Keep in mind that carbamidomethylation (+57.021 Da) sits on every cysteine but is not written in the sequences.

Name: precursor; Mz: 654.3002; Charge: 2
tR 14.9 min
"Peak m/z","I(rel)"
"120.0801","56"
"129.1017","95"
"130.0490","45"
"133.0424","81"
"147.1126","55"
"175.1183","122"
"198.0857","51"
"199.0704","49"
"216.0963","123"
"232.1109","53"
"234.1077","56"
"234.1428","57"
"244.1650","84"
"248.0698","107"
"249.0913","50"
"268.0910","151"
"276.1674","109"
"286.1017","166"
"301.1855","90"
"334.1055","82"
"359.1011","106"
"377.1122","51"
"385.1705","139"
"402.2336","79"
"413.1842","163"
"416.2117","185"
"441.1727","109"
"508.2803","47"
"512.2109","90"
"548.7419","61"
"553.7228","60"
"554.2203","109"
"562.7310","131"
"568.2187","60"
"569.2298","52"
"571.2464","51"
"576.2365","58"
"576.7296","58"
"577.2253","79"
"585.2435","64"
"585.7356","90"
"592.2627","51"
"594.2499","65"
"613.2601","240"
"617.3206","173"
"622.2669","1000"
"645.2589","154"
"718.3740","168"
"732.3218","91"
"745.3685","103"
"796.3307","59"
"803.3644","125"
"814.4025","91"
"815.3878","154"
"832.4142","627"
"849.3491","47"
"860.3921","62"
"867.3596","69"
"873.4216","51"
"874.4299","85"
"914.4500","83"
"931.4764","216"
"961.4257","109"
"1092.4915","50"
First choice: (ac)-SSCVNTSQTGPK [99%]
Modified residues: acetylation on the N-terminus; Monoisotopic mass: 1306.5823 Da; Mass error: +2.7 ppm; Matched intensity: 30%; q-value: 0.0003; Species: Caenorhabditis elegans; Precursor neutral mass: 1306.586 Da; Residues the ladder does not order: S2-C3, S7-Q8
Interpreted peaks: y8 at 832.4142 | y9 at 931.4764 | y6 at 617.3206 | y7 at 718.3740 | y8-NH3 at 815.3878 | b3-H2O at 359.1011 | y1-H2O at 129.1017 | y8-H2O at 814.4025 | y3 at 301.1855 | y2 at 244.1650 | y9-NH3 at 914.4500 | imm(C(cam)) at 133.0424 | y4 at 402.2336 | y1 at 147.1126 | b3 at 377.1122 | b2-H2O at 199.0704 | b1 at 130.0490

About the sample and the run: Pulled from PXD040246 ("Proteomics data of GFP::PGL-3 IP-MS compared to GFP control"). The sample was prepared from Caenorhabditis elegans. The sample: material: embryos; treatment: heat stress (26 °C); extract: GFP-Trap immunoprecipitation. Proteins were digested with trypsin. How were the spectra acquired? On Orbitrap Exploris 480, using HCD.